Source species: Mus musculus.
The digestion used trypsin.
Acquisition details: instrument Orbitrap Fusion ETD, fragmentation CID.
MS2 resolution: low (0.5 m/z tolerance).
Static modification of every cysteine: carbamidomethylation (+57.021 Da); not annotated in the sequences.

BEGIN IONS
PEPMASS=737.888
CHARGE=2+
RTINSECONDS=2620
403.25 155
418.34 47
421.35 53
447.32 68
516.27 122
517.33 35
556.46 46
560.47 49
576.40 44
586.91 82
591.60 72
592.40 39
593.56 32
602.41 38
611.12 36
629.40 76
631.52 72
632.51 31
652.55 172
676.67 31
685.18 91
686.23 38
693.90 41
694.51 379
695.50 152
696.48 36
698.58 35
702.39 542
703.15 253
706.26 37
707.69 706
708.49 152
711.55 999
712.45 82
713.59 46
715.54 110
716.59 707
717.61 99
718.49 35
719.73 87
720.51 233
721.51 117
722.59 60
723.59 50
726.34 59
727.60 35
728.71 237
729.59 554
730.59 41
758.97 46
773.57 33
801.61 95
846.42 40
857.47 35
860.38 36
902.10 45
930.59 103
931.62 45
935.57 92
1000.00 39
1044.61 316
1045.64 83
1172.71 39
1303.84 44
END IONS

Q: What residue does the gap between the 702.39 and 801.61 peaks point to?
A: The gap comes to 99.22. The residue that fits is valine (V), residue mass 99.07.

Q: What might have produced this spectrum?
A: (+43.01)-QMKNEVAALTAAGK (prob. 0.90)

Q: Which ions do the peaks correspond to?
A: 702.39: y8, 1044.61: y11, 728.71: p-18(2+), 652.55: y13(2+), 403.25: a3, 930.59: y10, 801.61: y9, 1045.64: y11+i, 586.91: y12(2+), 631.52: y7, 447.32: y5, 560.47: y6, 931.62: y10+i, 1303.84: y13, 773.57: b6, 632.51: y7+i

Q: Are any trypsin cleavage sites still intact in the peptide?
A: Yes, 1; the enzyme did not cut after K3.